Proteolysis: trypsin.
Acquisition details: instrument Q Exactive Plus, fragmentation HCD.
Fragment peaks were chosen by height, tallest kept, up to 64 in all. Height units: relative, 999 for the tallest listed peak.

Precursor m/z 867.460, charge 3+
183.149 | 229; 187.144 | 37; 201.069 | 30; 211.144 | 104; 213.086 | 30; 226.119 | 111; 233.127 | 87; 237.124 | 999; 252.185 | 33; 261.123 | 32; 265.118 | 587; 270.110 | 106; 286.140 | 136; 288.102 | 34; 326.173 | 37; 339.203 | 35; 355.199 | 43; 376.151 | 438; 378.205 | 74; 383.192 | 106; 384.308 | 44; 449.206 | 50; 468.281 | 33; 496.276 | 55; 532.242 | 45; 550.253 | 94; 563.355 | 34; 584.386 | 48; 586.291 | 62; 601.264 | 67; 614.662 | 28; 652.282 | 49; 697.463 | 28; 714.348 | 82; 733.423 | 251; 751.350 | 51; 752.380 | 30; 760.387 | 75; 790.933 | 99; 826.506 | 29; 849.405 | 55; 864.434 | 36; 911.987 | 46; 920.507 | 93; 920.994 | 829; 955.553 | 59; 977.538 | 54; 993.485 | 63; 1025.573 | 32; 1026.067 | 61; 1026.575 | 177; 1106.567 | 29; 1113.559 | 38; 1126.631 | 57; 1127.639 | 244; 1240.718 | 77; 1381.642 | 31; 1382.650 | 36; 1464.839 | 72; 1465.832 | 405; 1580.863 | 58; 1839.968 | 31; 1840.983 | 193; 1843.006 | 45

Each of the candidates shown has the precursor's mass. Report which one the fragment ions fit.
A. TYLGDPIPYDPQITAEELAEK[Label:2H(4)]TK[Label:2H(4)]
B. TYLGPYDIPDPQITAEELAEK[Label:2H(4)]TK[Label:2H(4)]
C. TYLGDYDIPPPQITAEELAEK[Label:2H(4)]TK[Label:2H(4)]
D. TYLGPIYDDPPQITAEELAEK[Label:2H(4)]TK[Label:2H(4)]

A.

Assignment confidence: 99%
Peak identities: int(PI-CO) at 183.149 | int(PI) at 211.144 | int(DP) at 213.086 | int(PQ) at 226.119 | int(PY-CO) at 233.127 | a2 at 237.124 | y2 at 252.185 | int(PY) at 261.123 | b2 at 265.118 | int(GDP) at 270.110 | int(LGD) at 286.140 | int(DPI) at 326.173 | int(PQI) at 339.203 | int(PYD) at 376.151 | b3 at 378.205 | int(LGDP) at 383.192 | y3 at 384.308 | int(YLGD) at 449.206 | b5-H2O at 532.242 | b5 at 550.253 | y5 at 584.386 | int(PIPYD) at 586.291 | int(PYDPQ) at 601.264 | y6 at 697.463 | int(PYDPQI) at 714.348 | y13(2+) at 733.423 | b7 at 760.387 | y14(2+) at 790.933 | y7 at 826.506 | y16-H2O(2+) at 911.987 | y16(2+) at 920.994 | y8 at 955.553 | y17(2+) at 977.538 | y18(2+) at 1026.067 | y9 at 1026.575 | y10 at 1127.639 | y11 at 1240.718 | y13 at 1465.832 | y14 at 1580.863 | y16 at 1840.983